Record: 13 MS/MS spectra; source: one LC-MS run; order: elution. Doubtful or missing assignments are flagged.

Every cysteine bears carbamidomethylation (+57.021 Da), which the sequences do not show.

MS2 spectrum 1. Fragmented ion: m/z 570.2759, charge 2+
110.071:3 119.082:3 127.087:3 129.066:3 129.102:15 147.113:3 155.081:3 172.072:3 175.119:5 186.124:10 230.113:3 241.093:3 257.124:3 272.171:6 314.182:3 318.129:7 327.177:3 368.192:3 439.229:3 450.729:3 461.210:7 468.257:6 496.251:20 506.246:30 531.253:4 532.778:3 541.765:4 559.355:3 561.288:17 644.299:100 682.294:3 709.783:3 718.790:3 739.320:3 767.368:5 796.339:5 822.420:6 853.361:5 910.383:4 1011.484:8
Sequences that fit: no reliable match

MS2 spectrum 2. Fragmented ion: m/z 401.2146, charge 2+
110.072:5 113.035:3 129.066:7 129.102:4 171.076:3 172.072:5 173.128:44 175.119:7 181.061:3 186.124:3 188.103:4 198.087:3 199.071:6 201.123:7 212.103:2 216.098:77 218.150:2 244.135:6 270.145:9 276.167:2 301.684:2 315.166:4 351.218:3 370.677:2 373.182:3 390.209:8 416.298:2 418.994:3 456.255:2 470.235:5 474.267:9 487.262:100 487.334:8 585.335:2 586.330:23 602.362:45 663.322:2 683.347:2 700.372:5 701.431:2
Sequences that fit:
1. TNVPNTR (0.95)
Cleavages seen: 6 of 6; Order not shown by the fragments: none
What each peak is: {"y1": 175.12, "y2": 276.17, "y3": 390.21, "y4": 487.26, "y4^2": 244.14, "y5": 586.33, "y6": 700.37, "b2": 216.10, "b3": 315.17, "y3-17": 373.18, "y4-17": 470.24, "y6-17": 683.35, "b2-18": 198.09, "b2-17": 199.07, "a2": 188.10, "int. PN": 212.10}

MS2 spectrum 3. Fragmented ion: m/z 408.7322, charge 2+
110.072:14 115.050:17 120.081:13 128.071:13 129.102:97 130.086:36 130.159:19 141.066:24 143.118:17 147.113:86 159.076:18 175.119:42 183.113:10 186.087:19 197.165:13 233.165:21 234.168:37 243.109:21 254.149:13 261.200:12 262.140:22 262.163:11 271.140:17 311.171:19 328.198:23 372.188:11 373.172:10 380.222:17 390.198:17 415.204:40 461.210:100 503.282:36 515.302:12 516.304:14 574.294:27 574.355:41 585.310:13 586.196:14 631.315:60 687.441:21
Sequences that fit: no reliable match

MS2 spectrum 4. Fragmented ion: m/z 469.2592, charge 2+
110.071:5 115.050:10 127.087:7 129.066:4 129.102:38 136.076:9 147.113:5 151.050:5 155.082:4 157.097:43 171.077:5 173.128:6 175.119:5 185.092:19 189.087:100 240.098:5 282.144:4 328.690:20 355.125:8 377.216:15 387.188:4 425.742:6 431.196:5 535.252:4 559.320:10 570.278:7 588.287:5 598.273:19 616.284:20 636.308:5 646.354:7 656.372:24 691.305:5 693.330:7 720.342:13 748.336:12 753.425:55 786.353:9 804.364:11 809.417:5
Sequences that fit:
1. SPPPPVTSR (0.85)
Cleavages seen: 5 of 8; Order not shown by the fragments: P5-S8
What each peak is: {"y1": 175.12, "y5": 559.32, "y6": 656.37, "y6^2": 328.69, "y7": 753.43, "y7^2": 377.22, "y8^2": 425.74, "b2": 185.09, "b3": 282.14, "a2": 157.10}

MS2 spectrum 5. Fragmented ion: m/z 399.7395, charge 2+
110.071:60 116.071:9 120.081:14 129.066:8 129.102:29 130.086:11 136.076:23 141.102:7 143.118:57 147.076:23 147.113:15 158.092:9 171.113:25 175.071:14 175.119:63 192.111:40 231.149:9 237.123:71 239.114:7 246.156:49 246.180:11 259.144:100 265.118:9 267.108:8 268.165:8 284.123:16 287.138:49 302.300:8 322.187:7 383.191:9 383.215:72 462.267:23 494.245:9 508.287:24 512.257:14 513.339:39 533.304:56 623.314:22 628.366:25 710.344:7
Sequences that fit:
1. AVDPAVVK (0.75)
2. IGDPVGIK (0.05)
What each peak is (best match): {"y1": 147.11, "y2": 246.18, "y5": 513.34, "y6": 628.37, "b2": 171.11, "b4": 383.19, "y1-18": 129.10, "y1-17": 130.09, "a2": 143.12}

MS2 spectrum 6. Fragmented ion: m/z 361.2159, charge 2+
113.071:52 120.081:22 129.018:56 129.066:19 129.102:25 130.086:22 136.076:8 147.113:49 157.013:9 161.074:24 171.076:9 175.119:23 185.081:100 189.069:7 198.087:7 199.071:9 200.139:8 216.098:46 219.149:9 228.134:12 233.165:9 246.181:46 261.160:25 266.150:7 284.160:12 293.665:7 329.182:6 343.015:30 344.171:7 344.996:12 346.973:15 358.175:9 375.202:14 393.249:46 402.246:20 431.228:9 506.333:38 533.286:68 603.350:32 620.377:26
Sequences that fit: unassigned

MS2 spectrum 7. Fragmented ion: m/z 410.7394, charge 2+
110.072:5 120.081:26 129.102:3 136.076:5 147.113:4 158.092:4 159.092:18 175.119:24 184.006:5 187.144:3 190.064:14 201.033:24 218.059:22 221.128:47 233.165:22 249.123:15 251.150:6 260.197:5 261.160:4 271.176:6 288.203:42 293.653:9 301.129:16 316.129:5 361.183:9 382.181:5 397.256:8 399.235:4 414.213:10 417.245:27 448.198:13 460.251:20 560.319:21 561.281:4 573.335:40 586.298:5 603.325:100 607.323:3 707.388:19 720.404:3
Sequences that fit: no reliable match

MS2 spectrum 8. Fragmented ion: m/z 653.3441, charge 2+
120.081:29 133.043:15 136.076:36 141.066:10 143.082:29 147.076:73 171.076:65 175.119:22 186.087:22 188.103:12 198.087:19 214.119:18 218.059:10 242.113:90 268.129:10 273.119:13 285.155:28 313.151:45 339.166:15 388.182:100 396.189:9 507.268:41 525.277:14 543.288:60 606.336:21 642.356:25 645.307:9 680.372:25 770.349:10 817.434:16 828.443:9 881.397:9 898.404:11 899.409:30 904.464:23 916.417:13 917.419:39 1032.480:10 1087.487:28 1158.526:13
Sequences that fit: unassigned

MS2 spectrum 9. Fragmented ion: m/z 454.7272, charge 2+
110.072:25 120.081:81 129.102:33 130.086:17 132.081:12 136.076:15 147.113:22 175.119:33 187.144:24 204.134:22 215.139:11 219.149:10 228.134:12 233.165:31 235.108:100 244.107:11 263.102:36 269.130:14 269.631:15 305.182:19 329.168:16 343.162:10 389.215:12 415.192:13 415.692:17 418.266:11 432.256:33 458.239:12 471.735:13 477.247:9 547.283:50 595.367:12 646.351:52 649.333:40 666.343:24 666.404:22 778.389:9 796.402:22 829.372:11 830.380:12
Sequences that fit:
1. DFVDSAVR (0.80)
What each peak is: {"y1": 175.12, "y4": 432.26, "y5": 547.28, "y6": 646.35, "b2": 263.10, "a2": 235.11, "imm(F)": 120.08}

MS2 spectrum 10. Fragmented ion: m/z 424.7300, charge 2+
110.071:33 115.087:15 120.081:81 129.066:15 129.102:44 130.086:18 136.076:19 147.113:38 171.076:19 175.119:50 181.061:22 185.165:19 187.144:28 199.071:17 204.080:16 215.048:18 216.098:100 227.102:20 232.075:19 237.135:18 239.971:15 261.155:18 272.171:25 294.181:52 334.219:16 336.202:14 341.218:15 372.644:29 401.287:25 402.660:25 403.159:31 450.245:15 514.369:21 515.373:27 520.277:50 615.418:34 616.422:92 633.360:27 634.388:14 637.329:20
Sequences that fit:
1. SQLPEFK (0.80)
What each peak is: {"y1": 147.11, "y2": 294.18, "y4": 520.28, "y5": 633.36, "b2": 216.10, "y1-18": 129.10, "y1-17": 130.09, "b2-17": 199.07, "imm(F)": 120.08}

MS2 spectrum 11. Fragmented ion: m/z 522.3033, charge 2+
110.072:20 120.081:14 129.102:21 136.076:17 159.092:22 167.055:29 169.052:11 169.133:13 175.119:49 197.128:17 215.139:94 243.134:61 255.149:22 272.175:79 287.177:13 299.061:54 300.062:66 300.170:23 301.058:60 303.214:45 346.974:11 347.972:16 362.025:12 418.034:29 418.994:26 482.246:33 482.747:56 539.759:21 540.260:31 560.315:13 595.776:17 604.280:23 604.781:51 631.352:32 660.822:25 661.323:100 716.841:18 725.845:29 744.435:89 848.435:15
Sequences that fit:
1. WILAAADKR (0.85)
Cleavages seen: 5 of 8; Order not shown by the fragments: W1-I2, A5-D7
What each peak is: {"y1": 175.12, "y2": 303.21, "y5": 560.32, "y6": 631.35, "y7": 744.44, "b2": 300.17, "a2": 272.18, "imm(W)": 159.09}

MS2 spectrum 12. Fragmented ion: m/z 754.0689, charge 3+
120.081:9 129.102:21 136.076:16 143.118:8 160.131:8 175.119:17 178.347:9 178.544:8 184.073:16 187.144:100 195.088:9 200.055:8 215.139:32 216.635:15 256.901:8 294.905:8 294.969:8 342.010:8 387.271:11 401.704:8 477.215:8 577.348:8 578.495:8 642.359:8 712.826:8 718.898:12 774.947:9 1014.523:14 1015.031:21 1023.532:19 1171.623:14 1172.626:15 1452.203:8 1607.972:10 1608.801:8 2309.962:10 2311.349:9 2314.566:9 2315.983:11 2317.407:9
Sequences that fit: no peptide assigned

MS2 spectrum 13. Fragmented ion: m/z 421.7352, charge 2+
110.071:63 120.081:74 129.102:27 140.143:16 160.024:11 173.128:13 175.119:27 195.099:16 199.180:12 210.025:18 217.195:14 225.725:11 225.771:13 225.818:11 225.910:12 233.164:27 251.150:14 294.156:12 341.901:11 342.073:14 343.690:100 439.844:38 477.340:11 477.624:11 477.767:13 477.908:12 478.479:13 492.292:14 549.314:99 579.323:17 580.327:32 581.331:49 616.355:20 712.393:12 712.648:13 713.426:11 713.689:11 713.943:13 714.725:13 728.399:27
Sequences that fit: unassigned

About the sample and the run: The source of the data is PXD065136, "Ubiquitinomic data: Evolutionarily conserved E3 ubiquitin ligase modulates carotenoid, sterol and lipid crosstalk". The sample was prepared from Phaffia rhodozyma. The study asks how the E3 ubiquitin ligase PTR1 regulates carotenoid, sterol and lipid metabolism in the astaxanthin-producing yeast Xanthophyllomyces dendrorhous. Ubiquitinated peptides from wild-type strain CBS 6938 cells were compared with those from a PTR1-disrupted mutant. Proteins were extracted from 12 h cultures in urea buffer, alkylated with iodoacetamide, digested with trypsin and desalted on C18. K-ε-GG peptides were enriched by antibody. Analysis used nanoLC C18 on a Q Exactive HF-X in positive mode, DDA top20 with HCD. Conditions of this sample: strain: CBS 6938; material: cells; time: 12 h culture; extract: K-ε-GG ubiquitin remnant peptide enrichment. Enzymatic digestion was performed using trypsin. Spectra were recorded on Q Exactive HF-X using HCD fragmentation.